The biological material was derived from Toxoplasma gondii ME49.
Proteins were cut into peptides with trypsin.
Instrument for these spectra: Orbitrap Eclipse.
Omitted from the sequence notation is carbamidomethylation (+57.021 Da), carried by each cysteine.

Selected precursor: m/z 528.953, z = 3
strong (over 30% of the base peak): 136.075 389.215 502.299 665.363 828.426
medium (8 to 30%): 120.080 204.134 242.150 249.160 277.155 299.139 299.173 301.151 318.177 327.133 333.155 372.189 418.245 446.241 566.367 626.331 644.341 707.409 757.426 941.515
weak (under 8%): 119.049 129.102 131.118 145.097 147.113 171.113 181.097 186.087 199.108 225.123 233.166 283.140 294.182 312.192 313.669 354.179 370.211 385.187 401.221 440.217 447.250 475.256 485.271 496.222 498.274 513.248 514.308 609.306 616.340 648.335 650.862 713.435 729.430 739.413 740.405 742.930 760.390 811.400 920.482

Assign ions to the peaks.
120.080 imm F, 129.102 y_1-H2O, 136.075 imm Y, 147.113 y_1, 171.113 int PT-CO, 181.097 int PT-H2O, 186.087 int QG, 199.108 int PT, 204.134 y_2, 225.123 b_2-NH3, 242.150 b_2, 249.160 int LY-CO, 277.155 int LY, 294.182 int PTL-H2O, 299.139 int YY-CO, 299.173 b_3, 301.151 y_3-NH3, 312.192 int PTL, 318.177 y_3, 327.133 int YY, 333.155 int QGF, 372.189 y_4-NH3, 389.215 y_4, 418.245 a_4, 440.217 int LYY, 446.241 b_4, 475.256 int PTLY, 485.271 y_5-NH3, 502.299 y_5, 626.331 b_6-H2O, 644.341 b_6, 648.335 y_6-NH3, 665.363 y_6, 729.430 a_7, 739.413 b_7-H2O, 740.405 b_7-NH3, 757.426 b_7, 811.400 y_7-NH3, 828.426 y_7, 920.482 b_8, 941.515 y_8

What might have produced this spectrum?
IQGFPTLYYLANGK
Confidence in the match: firm